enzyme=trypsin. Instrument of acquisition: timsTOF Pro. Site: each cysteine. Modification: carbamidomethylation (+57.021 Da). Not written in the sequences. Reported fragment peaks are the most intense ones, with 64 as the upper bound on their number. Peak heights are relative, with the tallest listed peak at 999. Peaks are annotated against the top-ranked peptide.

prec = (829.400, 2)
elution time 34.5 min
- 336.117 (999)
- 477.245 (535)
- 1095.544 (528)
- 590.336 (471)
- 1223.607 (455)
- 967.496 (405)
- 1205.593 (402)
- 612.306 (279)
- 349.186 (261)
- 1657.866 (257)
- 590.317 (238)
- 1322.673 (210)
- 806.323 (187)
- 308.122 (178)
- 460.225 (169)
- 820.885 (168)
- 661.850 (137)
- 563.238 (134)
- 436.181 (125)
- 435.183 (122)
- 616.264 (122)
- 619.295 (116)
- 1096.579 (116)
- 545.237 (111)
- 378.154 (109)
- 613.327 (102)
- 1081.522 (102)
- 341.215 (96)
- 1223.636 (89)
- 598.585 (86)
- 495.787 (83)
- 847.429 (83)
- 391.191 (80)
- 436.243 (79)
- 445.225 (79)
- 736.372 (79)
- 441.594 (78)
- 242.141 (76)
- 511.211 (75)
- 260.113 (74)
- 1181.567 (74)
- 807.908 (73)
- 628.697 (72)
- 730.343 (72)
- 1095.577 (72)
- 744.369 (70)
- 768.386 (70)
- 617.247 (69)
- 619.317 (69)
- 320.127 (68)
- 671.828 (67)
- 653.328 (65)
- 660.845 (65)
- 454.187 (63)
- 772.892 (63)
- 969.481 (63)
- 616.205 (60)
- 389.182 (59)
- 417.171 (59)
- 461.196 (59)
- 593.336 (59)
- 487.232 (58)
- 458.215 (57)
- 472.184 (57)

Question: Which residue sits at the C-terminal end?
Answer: It is lysine (K).

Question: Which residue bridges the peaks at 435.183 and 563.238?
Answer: The gap is 128.055, which matches glutamine (Q), residue mass 128.059.

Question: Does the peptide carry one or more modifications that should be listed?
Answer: None.

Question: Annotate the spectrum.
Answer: y3 (349.186) | y4 (477.245) | y5 (590.336) | y8 (967.496) | y9 (1095.544) | y10 (1223.607) | y10++ (612.306) | y11 (1322.673) | y11++ (661.850) | b3 (336.117) | b4 (435.183) | b5 (563.238) | b7 (806.323) | b10 (1181.567) | y4-NH3 (460.225) | y10-H2O (1205.593) | y11-NH3++ (653.328) | b4-H2O (417.171) | b5-H2O (545.237) | a3 (308.122) | prec-NH3++ (820.885) | internal VIQ (341.215)

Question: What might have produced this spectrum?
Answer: DGYVQQDYVIQMAK
How sure: 99%

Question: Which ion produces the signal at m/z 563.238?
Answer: m/z 563.238 corresponds to b5, i.e. the first 5 residues (DGYVQ), charge 1+.

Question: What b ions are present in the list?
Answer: b3, b4, b5, b7 and b10.